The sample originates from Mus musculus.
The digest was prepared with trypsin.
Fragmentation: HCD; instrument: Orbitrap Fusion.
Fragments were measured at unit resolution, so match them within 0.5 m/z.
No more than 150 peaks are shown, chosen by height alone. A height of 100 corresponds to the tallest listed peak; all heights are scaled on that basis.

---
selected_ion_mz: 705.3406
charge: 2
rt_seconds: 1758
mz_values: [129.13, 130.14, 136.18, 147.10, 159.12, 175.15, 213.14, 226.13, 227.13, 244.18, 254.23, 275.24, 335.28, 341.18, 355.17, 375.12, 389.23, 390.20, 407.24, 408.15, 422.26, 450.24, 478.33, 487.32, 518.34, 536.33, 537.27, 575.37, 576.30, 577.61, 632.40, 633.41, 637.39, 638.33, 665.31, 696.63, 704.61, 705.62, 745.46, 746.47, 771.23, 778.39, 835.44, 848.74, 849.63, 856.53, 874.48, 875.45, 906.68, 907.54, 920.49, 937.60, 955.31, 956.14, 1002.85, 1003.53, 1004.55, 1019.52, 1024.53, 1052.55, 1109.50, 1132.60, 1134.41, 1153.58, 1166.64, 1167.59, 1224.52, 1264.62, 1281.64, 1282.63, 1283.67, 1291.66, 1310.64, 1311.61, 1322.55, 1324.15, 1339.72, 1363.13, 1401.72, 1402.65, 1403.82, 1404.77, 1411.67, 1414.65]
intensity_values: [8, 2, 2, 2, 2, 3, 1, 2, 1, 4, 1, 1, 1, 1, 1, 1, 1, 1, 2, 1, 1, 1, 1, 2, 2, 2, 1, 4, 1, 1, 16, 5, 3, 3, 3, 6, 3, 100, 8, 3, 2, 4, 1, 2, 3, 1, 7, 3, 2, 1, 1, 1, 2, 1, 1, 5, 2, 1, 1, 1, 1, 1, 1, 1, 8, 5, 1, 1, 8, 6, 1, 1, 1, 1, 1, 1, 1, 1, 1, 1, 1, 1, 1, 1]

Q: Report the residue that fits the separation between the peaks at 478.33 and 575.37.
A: The distance between the peaks is 97.04, which fits the residue mass of proline (P), 97.05.

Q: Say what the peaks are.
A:
* 136.18 = imm(Y)
* 175.15 = y1
* 226.13 = b2-H2O
* 244.18 = b2
* 389.23 = b3-H2O
* 390.20 = b3-NH3
* 407.24 = b3
* 478.33 = y4
* 518.34 = b4-H2O
* 536.33 = b4
* 575.37 = y5
* 576.30 = y5 13C
* 632.40 = y6
* 633.41 = y6 13C
* 637.39 = a5
* 665.31 = b5
* 696.63 = precursor-H2O(2+)
* 745.46 = y7
* 746.47 = y7 13C
* 778.39 = b6
* 835.44 = b7
* 856.53 = y8-H2O
* 874.48 = y8
* 875.45 = y8 13C
* 1003.53 = y9
* 1004.55 = y9 13C
* 1019.52 = b9
* 1132.60 = b10
* 1166.64 = y10
* 1167.59 = y10 13C
* 1264.62 = y11-NH3
* 1281.64 = y11
* 1282.63 = y11 13C

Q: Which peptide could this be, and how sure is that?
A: KDYEEIGPSICR (0.99)